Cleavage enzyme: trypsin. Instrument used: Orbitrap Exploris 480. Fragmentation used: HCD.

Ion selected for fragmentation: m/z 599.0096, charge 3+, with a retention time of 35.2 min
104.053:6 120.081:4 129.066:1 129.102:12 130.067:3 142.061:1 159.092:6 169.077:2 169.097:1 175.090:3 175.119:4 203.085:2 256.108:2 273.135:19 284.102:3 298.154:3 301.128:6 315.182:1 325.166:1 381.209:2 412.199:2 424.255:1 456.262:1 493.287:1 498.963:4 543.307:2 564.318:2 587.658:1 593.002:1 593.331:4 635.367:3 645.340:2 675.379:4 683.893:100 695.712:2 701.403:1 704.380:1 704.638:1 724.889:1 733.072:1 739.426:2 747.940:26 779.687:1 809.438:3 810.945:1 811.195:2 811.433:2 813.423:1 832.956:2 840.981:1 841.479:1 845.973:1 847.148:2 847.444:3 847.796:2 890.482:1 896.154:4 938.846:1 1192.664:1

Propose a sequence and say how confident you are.
NWKPALAAIEQELRR, 0.90

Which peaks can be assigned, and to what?
y1 (175.119); y5 (701.403); y9^2 (543.307); y11^2 (635.367); y12^2 (683.893); y12^3 (456.262); y13^2 (747.940); y13^3 (498.963); y14^2 (840.981); b2 (301.128); b14^2 (810.945); y6-NH3 (813.423); y12-NH3^2 (675.379); y13-NH3^2 (739.426); b2-NH3 (284.102); b3-NH3 (412.199); a2 (273.135); prec-H2O^3 (593.002); prec-NH3^3 (593.331); internal PA (169.097); internal WK (315.182); internal PALAA (424.255); immonium W (159.092); y14^2+i (841.479)